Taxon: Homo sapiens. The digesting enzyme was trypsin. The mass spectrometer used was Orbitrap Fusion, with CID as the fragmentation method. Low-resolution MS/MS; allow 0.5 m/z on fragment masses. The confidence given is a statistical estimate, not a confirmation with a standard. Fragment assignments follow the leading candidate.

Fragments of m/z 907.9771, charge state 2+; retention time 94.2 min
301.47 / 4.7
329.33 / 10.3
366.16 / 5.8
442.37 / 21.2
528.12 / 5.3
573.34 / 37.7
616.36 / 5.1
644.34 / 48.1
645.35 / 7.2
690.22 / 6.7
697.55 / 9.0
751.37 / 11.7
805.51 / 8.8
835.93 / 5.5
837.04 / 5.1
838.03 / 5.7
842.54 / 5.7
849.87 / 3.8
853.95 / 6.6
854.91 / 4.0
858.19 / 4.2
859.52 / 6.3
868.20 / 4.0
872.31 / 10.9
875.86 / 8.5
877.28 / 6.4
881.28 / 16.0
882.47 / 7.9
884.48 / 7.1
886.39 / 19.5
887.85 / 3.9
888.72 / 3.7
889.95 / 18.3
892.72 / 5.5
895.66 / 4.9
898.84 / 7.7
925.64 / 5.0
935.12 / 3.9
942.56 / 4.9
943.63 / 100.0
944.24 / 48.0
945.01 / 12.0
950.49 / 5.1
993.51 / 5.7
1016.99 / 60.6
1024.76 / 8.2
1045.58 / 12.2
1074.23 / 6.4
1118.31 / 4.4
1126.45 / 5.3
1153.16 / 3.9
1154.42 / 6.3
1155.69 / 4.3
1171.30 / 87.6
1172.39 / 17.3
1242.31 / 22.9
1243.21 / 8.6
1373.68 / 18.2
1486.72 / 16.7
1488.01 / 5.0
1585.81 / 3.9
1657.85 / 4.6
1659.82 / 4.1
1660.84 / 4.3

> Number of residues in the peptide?
It contains 14 residues.

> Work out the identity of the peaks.
b1 = 329.33, b2 = 442.37, y4-H2O = 528.12, b3 = 573.34, a4 = 616.36, b4 = 644.34, b4 13C = 645.35, y7-H2O = 872.31, b7 = 925.64, y10-NH3 = 1154.42, b9 = 1155.69, y10 = 1171.30, y10 13C = 1172.39, y11 = 1242.31, y11 13C = 1243.21, y12 = 1373.68, y13 = 1486.72

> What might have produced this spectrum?
(+229.16)-VLMAPPSMVNNEQR
How sure: 99%